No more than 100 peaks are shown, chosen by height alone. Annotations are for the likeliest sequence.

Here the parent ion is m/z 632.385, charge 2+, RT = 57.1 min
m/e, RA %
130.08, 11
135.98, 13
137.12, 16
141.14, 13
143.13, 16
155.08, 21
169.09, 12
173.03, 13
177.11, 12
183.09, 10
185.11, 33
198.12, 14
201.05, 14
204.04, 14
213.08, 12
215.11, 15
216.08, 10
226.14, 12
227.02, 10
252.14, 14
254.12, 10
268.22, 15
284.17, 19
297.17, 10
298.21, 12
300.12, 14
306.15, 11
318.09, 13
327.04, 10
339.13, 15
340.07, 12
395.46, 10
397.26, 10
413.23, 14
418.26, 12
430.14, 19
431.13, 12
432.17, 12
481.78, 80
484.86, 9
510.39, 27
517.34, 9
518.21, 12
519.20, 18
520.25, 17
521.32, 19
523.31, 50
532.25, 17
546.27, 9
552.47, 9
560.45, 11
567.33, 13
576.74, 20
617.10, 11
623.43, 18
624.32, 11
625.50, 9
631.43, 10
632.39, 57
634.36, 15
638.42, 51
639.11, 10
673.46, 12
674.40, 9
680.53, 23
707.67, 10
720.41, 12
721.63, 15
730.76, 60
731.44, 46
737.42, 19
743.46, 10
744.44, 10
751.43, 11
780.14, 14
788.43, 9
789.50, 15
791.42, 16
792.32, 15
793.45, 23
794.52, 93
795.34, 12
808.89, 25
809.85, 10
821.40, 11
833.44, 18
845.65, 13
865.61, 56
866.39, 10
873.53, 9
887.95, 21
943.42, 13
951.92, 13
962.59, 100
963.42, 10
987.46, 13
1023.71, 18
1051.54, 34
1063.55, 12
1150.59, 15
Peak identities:
185.11	y1
298.21	y2
510.39	y4
638.42	y5
794.52	y7
865.61	y8
962.59	y9
481.78	y9²⁺
1063.55	y10
1150.59	y11
201.05	b2
523.31	y10-H2O²⁺
183.09	b2-H2O
284.17	b3-H2O
173.03	a2
737.42	y6 or b8-NH3
623.43	parent-H2O²⁺
795.34	y7 isotope
963.42	y9 isotope
Leading candidate: LSTPAGVQVILR(+10) (prob. 99%)
Molecular formula: C50[13C]6H100N12[15N]4O16; Monoisotopic mass: 1262.7586 Da; Backbone bonds with an ion: 9 of 11; Protein match: Large ribosomal subunit protein bL34m (MRPL34, Q9BQ48); Taxon: Homo sapiens; Neutral mass: 1262.755 Da; Residues whose order the peaks leave open: G6-V7, V9-I10

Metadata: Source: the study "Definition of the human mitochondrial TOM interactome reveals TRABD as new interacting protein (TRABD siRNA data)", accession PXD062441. Sample from Homo sapiens. Recorded for this sample: strain: HEK293 Flp-In T-REx; material: whole cell lysate; medium: SILAC DMEM high glucose with 10% dialyzed FBS; time: 72 h after siRNA transfection; silac mix: TRABD siRNA versus non-targeting siRNA. The protease used was trypsin. Instrument: Orbitrap Ascend (fragmentation by HCD). Fragment tolerance: 0.5 m/z.